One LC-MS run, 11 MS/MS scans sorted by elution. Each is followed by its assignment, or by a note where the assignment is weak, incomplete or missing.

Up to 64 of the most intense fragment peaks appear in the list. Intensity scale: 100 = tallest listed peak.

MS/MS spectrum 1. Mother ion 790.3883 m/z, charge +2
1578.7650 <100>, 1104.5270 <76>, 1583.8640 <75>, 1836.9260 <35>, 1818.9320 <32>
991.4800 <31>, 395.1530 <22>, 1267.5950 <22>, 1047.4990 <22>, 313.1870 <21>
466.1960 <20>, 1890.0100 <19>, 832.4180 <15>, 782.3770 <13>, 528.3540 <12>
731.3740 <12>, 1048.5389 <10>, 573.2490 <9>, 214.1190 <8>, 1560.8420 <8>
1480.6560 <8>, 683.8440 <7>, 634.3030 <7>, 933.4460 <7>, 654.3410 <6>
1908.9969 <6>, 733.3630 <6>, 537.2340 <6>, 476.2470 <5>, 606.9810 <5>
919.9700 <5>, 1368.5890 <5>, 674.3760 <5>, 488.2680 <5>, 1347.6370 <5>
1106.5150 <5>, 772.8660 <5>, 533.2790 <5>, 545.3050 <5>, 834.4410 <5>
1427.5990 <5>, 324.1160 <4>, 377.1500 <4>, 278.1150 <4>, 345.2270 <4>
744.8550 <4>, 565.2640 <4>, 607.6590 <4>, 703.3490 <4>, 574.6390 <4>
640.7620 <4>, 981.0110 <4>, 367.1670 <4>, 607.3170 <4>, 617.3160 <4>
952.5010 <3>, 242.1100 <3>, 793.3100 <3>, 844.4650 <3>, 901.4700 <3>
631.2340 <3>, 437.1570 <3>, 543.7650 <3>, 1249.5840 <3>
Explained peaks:
y3 +AVR 345.2270
y5 +AE 545.3050
y7 +GQ[+0.9840] 731.3740
y8 +T 832.4180
y9 +T 933.4460
y11 +GG 1047.4990
y12 +G 1104.5270
y13 +Y 1267.5950
y13++ 634.3030
y14++ +V 683.8440
b2 +VN 214.1190
b3 +V 313.1870
b4 +Y 476.2470
b5 +G 533.2790
b12 1106.5150
y12-H2O++ 543.7650
y13-H2O 1249.5840
internal YGG 278.1150
Potential peptides:
1. VNVYGGGTTGQ[+0.9840]AEAVR [0.95]
Monoisotopic mass: 1578.7638 Da | Share of listed intensity explained: 31% | Taxon: Flavobacterium johnsoniae | Observed mass: 1578.762 Da

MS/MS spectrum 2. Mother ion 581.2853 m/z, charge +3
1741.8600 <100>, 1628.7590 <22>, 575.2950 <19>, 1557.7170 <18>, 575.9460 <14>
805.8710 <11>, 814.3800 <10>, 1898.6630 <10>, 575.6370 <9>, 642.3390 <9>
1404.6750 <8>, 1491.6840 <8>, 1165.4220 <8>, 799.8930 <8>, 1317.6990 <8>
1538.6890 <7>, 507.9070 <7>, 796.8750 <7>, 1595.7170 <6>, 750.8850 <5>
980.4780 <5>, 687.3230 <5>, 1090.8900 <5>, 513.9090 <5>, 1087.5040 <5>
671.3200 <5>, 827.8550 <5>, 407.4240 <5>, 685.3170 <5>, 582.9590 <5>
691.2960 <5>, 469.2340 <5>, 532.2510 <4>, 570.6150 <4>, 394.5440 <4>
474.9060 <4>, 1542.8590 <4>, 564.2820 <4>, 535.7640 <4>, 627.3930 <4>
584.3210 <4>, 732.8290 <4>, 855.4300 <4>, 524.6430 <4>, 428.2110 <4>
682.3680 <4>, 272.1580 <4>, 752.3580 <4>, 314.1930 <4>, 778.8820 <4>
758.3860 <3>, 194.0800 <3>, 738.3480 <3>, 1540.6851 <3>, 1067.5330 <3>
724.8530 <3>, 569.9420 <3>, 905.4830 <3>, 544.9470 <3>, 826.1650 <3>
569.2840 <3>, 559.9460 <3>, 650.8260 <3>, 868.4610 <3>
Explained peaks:
y8 855.4300
y8++ 428.2110
y13++ 671.3200
y15 +SE 1557.7170
y16 +A 1628.7590
b3 +LAS 272.1580
b16 1595.7170
y10-NH3 980.4780
y15-NH3 1540.6851
y16-H2O++ 805.8710
b11-NH3++ 564.2820
Potential peptides:
1. LASEC[+57.0215]LAAAKEEGAAVK and an aluminium ion in place of three protons (+23.958 Da), position not fixed by the fragments [0.25]
Observed mass: 1740.834 Da

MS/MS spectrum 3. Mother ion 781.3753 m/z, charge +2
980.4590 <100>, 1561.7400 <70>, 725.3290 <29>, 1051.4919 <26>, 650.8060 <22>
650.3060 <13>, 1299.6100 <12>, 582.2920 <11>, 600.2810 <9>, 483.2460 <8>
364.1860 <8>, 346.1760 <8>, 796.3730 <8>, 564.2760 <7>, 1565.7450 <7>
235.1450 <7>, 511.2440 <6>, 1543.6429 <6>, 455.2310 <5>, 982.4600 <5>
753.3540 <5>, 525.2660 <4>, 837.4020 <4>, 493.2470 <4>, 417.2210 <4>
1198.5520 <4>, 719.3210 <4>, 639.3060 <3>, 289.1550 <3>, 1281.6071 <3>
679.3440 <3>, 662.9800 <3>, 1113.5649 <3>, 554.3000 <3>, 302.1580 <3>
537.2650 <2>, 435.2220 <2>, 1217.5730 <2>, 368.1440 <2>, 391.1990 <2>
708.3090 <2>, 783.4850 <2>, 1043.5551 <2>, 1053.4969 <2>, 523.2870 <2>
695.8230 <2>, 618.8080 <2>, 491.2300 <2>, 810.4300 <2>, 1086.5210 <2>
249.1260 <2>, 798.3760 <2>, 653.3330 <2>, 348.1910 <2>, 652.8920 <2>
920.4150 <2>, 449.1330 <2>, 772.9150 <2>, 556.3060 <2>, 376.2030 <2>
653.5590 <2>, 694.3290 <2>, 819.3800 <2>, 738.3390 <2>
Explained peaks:
y6 725.3290
y7 +A 796.3730
y9 +PS 980.4590
y10 +A 1051.4919
y11 +F 1198.5520
y12 +T 1299.6100
y12++ 650.3060
b3 +YVT 364.1860
b5 +FA 582.2920
b6 +P 679.3440
b8 +SA 837.4020
b12++ 650.8060
b13++ +S 694.3290
y6-NH3 708.3090
y12-H2O 1281.6071
b3-H2O 346.1760
b4-H2O 493.2470
b5-H2O 564.2760
a2 235.1450
a5 554.3000
parent 1561.7400
internal VTF 348.1910
Potential peptides:
1. YVTFAPSAPGH[+57.0215]DSR [0.65]
Observed mass: 1560.736 Da

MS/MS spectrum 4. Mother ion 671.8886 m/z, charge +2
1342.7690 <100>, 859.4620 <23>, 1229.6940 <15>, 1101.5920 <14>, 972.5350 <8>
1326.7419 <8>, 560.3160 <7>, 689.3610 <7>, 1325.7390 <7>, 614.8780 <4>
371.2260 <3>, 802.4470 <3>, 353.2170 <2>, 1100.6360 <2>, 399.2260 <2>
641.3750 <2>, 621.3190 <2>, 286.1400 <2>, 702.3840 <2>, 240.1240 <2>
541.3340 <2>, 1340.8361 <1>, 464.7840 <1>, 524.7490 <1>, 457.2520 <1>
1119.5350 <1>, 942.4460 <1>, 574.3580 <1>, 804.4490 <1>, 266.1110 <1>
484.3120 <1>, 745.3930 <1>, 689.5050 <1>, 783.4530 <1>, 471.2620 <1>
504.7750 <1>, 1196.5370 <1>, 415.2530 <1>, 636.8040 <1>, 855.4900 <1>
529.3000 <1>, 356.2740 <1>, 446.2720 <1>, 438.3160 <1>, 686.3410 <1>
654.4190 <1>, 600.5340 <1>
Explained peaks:
y4 446.2720
y5 +N 560.3160
y6 +E 689.3610
y7 +I 802.4470
y8 +G 859.4620
y9 +L 972.5350
y10 +E 1101.5920
y11 +K 1229.6940
b3 +LKE 371.2260
b4 +L 484.3120
b5 +G 541.3340
b6 +I 654.4190
b7 +E 783.4530
b3-H2O 353.2170
parent 1342.7690
Potential peptides:
1. LKELGIENATVR [0.99]
Monoisotopic mass: 1341.7616 Da | Share of listed intensity explained: 77% | Taxon: Flavobacterium johnsoniae | Observed mass: 1341.763 Da

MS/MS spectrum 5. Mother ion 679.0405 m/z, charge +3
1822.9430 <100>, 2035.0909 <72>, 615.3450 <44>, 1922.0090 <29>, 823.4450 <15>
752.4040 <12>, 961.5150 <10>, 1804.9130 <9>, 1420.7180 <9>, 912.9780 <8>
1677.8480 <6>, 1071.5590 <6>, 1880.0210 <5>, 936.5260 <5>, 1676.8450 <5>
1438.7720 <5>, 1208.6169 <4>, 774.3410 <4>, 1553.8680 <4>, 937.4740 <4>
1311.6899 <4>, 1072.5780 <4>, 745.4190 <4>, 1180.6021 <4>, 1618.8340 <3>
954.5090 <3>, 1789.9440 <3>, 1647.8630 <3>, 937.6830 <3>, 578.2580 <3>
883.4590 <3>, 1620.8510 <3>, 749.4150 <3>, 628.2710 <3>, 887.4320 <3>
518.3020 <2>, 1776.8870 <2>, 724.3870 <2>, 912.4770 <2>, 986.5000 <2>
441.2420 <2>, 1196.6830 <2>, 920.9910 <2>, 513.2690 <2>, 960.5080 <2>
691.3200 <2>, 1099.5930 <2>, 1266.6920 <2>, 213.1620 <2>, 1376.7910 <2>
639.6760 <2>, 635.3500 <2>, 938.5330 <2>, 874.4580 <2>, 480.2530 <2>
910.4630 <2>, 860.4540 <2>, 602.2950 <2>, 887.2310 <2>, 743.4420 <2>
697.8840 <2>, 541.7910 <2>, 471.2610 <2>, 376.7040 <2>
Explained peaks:
y5 518.3020
y6 +P 615.3450
y7 +H 752.4040
y7++ 376.7040
y8 +A 823.4450
y9 +I 936.5260
y11 +FI 1196.6830
y12 +D 1311.6899
y15 +GGK 1553.8680
y17++ +ET[-18.0106] 883.4590
y18 +G 1822.9430
y19 +V 1922.0090
y19++ 961.5150
b2 +IV 213.1620
b8 724.3870
b10 +DF 986.5000
b11 +I 1099.5930
b18 1789.9440
y17-H2O++ 874.4580
y18-H2O 1804.9130
b13-NH3 1266.6920
parent 2035.0909
Potential peptides:
1. IVGET[-18.0106]GGKDFIIAHPSANVK [0.55]
2. IVGE[-18.0106]TGGKDFIIAHPSANVK [0.30]
The site of the modification is ambiguous.
Observed mass: 2034.100 Da

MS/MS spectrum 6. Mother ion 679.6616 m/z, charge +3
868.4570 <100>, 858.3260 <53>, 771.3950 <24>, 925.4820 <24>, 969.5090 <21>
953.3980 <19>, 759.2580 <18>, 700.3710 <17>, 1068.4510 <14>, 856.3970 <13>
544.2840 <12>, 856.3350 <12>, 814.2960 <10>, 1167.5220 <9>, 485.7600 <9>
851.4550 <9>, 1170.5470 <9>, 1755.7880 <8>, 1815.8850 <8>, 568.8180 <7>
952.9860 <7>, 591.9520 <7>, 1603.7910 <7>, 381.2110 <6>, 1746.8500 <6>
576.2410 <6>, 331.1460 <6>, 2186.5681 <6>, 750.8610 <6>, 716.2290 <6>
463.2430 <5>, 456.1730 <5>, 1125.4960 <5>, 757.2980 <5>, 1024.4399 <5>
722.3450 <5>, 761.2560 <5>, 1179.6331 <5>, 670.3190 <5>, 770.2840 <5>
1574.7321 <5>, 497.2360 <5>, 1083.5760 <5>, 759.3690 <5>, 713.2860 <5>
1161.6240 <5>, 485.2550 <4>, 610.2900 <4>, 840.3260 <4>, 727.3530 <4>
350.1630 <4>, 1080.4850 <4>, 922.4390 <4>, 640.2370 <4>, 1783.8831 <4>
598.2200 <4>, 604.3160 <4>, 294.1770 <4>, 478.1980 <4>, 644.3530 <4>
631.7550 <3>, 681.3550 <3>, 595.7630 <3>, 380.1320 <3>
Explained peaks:
y2 +FK 294.1770
y3 +S 381.2110
y4 +Y 544.2840
y6 +GV 700.3710
y7 +A 771.3950
y8 +P 868.4570
y9 +T 969.5090
y9++ 485.2550
y11 +PI 1179.6331
b3 +MAQ 331.1460
b7 759.2580
b8 +V 858.3260
b10 +PI 1068.4510
y11-H2O 1161.6240
b8-H2O 840.3260
internal VYSF 497.2360
Potential peptides:
1. MAQTTSDVPITPAGVYSFK with an aluminium ion in place of three protons (+23.958 Da) (unlocalised) [0.90]
Taxon: Flavobacterium johnsoniae | Observed mass: 2035.963 Da

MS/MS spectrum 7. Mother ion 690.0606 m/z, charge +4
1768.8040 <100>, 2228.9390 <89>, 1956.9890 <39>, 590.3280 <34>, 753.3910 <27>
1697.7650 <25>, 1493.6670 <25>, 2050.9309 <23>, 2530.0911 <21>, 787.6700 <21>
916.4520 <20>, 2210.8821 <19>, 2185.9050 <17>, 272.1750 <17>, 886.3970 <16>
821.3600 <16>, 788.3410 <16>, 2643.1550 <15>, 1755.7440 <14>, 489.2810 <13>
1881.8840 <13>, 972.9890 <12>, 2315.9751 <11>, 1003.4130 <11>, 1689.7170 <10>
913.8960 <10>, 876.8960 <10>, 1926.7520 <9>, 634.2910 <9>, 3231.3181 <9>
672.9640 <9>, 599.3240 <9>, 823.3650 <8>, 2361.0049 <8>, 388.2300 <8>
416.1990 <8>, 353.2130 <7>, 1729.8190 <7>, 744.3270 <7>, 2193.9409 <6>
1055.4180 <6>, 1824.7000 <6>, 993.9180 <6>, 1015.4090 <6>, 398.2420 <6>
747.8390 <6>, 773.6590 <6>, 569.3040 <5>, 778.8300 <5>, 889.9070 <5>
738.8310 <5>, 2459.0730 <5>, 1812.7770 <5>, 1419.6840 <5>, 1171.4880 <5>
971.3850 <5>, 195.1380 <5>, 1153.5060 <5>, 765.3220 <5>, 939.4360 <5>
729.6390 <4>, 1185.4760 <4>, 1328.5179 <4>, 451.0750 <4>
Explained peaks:
y4 388.2300
y5 +T 489.2810
y6 +T 590.3280
y7 +Y 753.3910
y8 +Y 916.4520
y21 2228.9390
y23 +VM 2459.0730
y24 +A 2530.0911
b4 398.2420
y22-H2O++ 1171.4880
internal NAVM 416.1990
Potential peptides:
1. INAVMPDGTAVTTMDAQSYYTTVGGR and a calcium ion in place of two protons (+37.947 Da), position not fixed by the fragments [0.40]
Observed mass: 2756.213 Da

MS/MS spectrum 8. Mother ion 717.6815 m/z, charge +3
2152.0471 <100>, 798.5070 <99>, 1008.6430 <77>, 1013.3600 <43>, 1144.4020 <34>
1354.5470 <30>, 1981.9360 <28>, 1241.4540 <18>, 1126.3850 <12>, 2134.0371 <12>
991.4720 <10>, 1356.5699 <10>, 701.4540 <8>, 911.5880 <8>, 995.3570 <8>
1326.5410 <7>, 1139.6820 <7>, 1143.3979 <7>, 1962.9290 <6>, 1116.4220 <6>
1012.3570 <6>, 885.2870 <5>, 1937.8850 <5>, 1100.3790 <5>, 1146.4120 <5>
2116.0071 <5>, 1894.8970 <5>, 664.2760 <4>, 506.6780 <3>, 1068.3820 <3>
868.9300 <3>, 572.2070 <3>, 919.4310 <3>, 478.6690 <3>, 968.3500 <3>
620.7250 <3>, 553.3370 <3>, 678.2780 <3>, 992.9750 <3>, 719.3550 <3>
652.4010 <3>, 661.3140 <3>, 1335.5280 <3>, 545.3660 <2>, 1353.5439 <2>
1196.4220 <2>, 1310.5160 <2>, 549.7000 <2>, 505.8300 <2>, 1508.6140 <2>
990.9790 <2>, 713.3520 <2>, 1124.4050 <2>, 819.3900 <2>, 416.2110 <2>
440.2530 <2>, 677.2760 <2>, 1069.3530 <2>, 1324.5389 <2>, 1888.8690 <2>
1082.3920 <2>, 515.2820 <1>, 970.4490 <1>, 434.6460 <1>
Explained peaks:
y5 545.3660
y7 +GV 701.4540
y8 +P 798.5070
y9 +L 911.5880
y10 +P 1008.6430
y11 +M 1139.6820
y20++ 990.9790
b5 416.2110
b6 +V 515.2820
b11 1012.3570
b12 +M 1143.3979
b14 +PL 1353.5439
y20-H2O 1962.9290
b12-NH3 1126.3850
b14-H2O 1335.5280
internal PGVSV 440.2530
internal PGVSVL 553.3370
Potential peptides:
1. AVSGTVSDNAGMPLPGVSVLVK plus an iron(III) ion in place of three protons (+52.911 Da), site not determined [0.40]
Observed mass: 2150.023 Da

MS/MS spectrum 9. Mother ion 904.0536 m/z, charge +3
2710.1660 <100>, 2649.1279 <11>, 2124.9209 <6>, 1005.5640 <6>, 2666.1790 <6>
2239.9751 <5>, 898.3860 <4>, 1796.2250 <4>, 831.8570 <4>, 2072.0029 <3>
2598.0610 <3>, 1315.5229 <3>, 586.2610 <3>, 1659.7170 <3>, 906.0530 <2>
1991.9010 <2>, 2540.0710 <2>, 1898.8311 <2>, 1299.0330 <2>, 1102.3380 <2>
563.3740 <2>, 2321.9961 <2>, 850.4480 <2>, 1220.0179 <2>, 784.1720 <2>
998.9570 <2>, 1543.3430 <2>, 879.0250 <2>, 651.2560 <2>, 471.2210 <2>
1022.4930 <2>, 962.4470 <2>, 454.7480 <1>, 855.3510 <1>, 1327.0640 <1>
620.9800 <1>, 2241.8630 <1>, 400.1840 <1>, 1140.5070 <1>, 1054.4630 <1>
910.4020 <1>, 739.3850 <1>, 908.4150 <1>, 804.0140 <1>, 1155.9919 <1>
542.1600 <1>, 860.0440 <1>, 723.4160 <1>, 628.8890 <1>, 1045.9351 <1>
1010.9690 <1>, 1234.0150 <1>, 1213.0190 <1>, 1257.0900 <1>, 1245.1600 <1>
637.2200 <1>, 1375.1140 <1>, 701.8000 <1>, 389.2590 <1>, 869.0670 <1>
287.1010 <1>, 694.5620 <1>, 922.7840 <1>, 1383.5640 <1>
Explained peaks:
y8++ 454.7480
y18 2124.9209
y19 +D 2239.9751
y20++ +A 1155.9919
y21++ +N 1213.0190
y22 +D 2540.0710
y23++ +G 1299.0330
b4 400.1840
b5 +A 471.2210
y18-NH3++ 1054.4630
parent-NH3+++ 898.3860
parent 2710.1660
Potential peptides:
1. LGDNADMAMIELVDFNELYNGGKK with an iron(III) ion in place of three protons (+52.911 Da) (unlocalised) [0.40]
Observed mass: 2709.139 Da

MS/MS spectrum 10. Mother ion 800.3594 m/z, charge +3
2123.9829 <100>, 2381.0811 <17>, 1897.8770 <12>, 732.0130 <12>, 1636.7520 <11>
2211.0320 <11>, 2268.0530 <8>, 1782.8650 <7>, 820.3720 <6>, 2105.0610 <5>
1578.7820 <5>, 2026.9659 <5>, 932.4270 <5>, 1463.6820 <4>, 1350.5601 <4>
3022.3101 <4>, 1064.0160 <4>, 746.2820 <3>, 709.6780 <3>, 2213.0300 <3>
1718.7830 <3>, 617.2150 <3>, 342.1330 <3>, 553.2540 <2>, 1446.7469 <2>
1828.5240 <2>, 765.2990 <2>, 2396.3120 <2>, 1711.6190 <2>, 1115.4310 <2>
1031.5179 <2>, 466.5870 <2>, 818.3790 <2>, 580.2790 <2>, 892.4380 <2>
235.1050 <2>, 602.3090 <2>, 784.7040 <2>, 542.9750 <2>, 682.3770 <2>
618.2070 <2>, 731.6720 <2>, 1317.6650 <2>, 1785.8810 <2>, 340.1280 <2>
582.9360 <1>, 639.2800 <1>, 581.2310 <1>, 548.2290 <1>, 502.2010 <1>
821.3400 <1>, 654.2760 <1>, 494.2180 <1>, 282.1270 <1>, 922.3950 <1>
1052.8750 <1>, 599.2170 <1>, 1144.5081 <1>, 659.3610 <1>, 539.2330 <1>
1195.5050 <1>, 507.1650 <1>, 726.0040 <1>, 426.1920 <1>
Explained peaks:
y5 553.2540
y9 1031.5179
y11++ +TA 602.3090
y14 +N[+0.9840]FI 1578.7820
y16 +FG 1782.8650
y17 +D 1897.8770
y18 +E 2026.9659
y19 +P 2123.9829
y20 +S 2211.0320
y21 +G 2268.0530
b5 502.2010
b6 +D 617.2150
y13-NH3 1446.7469
b6-H2O 599.2170
b7-H2O 746.2820
b13-H2O 1350.5601
internal PED 342.1330
Potential peptides:
1. MGSPEDFGN[+0.9840]FITAVIHEGSFDK [0.55]
Observed mass: 2398.056 Da

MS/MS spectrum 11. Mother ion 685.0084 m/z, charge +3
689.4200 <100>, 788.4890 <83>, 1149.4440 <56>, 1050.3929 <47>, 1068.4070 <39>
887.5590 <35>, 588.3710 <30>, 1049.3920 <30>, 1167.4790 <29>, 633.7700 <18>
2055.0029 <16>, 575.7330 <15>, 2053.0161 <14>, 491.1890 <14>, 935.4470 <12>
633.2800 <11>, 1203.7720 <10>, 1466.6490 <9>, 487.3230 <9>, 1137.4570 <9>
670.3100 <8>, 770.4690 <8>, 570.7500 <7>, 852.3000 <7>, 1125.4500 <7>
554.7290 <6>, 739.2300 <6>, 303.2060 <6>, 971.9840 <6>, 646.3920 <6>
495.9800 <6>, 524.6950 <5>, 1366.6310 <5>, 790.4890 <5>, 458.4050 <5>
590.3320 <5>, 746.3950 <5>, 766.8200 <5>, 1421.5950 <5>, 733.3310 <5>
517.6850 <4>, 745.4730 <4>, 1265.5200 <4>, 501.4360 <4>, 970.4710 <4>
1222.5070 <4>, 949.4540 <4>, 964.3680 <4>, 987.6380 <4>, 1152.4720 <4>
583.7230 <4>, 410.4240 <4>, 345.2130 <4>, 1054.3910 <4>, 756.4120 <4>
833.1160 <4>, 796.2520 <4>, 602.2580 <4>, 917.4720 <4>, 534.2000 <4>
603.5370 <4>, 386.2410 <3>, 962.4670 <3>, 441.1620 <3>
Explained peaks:
y3 +GVK 303.2060
y5 +AL 487.3230
y6 +T 588.3710
y7 +T 689.4200
y7++ 345.2130
y8 +V 788.4890
y9 +V 887.5590
y19++ 970.4710
b12 1265.5200
y8-H2O 770.4690
y8-NH3++ 386.2410
b11-NH3 1149.4440
parent 2053.0161
Potential peptides:
1. LAGDAQELESVVVTTALGVK with an iron(III) ion in place of three protons (+52.911 Da) (unlocalised) [0.40]
Observed mass: 2052.003 Da

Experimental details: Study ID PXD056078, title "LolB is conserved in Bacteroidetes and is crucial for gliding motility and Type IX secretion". In terms of species, the sample is from Flavobacterium johnsoniae. Membranes pelleted by ultracentrifugation, inner membrane solubilized with N-lauroylsarcosine; FASP trypsin digestion; nanoElute2 60 min gradient, C18 25 cm column; timsTOF Pro PASEF; PEAKS label-free quantification. For digestion, trypsin was used. Source instrument: timsTOF Pro.